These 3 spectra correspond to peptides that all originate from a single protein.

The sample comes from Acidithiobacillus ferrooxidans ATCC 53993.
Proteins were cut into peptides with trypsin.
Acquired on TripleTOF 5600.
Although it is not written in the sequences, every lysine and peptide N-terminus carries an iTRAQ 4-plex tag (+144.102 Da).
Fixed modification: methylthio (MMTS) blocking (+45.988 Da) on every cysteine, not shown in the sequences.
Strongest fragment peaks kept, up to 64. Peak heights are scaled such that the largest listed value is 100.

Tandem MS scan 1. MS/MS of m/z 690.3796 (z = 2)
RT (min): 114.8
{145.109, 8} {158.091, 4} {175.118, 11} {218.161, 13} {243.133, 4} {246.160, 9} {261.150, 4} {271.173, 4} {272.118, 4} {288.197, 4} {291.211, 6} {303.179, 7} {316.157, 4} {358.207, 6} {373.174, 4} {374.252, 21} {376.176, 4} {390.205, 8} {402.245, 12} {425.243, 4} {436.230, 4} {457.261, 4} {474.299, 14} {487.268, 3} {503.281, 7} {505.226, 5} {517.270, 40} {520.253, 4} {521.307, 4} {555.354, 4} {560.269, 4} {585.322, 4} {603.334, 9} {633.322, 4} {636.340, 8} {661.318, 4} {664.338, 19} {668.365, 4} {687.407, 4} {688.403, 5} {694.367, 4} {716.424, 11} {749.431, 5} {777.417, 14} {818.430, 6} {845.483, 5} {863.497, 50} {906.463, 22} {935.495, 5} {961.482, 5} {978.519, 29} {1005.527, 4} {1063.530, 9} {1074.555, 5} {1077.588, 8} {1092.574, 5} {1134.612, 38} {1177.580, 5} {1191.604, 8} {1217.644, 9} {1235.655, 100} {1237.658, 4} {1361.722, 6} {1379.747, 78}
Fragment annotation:
145.109	tag ion
158.091	y1-17
175.118	y1
218.161	a1
243.133	int(LE)
246.160	b1
271.173	y2-17
288.197	y2
303.179	b2
358.207	y3-17
374.252	a3
402.245	b3
474.299	y4
505.226	int(DFLE)
517.270	b4
585.322	y5-18
603.334	y5
636.340	a5
664.338	b5
716.424	y6
749.431	a6
777.417	b6
845.483	y7-18
863.497	y7
906.463	b7
961.482	y8-17
978.519	y8
1005.527	b8
1074.555	b9-18
1077.588	y9
1092.574	b9
1134.612	y10
Candidate: TGVDFLEVSIR
Assignment confidence: 99%
Close rivals: none close

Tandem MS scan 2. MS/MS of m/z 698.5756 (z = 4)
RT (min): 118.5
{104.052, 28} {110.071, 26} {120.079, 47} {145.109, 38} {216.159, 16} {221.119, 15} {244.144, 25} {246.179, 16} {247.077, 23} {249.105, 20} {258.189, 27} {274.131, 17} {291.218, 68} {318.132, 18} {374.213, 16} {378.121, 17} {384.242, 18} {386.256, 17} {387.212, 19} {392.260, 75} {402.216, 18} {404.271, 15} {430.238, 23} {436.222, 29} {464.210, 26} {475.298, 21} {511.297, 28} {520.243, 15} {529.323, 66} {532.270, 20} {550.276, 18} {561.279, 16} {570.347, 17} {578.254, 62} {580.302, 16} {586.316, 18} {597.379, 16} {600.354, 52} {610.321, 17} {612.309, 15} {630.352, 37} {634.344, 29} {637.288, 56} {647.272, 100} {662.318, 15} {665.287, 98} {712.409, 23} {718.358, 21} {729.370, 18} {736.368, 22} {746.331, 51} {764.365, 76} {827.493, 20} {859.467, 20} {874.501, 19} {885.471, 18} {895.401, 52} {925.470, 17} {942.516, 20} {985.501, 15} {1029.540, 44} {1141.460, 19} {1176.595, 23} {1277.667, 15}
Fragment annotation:
104.052	imm. M
110.071	imm. H
120.079	imm. F
145.109	tag ion
258.189	b1
291.218	y1
392.260	y2
436.222	a3
464.210	b3
529.323	y3
578.254	b4
580.302	y9-17^2
600.354	y4
637.288	a5
647.272	b5-18
665.287	b5
746.331	b6-18
764.365	b6
827.493	y6
895.401	b7
925.470	y7-17
942.516	y7
1029.540	y8
1141.460	b9
1176.595	y9
1277.667	y10
Candidate: LGCNSVMMDASQSTFSDNLAHTK
Assignment confidence: 99%
Close rivals: none close

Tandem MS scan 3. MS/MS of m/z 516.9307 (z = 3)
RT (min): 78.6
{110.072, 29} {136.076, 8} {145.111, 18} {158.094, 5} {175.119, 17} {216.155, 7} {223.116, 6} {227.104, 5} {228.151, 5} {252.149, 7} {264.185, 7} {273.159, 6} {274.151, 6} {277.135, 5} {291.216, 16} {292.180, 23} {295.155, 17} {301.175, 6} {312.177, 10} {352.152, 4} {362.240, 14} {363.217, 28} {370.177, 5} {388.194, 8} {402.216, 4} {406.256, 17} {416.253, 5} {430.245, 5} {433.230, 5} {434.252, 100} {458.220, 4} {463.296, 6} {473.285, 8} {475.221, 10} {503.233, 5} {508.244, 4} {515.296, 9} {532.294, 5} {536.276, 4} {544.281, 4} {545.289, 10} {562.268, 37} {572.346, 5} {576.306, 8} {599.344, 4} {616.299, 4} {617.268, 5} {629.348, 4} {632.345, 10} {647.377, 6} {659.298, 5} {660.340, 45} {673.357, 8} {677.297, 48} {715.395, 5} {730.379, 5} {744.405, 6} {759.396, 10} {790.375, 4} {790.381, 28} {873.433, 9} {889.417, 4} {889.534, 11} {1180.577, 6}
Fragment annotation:
110.072	imm. H
136.076	imm. Y
158.094	y1-17
175.119	y1
227.104	int(PE)
264.185	a1
292.180	b1
295.155	y2-17
312.177	y2
363.217	b2
406.256	a3
434.252	b3
458.220	y3-17
562.268	y4
659.298	y5-18
660.340	b5
677.297	y5
790.381	y6
Candidate: FAAPEVIDSYHR
Assignment confidence: 99%
Close rivals: none close

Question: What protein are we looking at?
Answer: Fructose-bisphosphate aldolase (DN052_07805, A0A2W1KP96).

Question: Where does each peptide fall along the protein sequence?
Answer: LGCNSVMMDASQSTFSDNLAHTK (96-118), TGVDFLEVSIR (168-178), FAAPEVIDSYHR (353-364).

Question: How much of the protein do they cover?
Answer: They account for 46 of the protein's 393 residues (12%).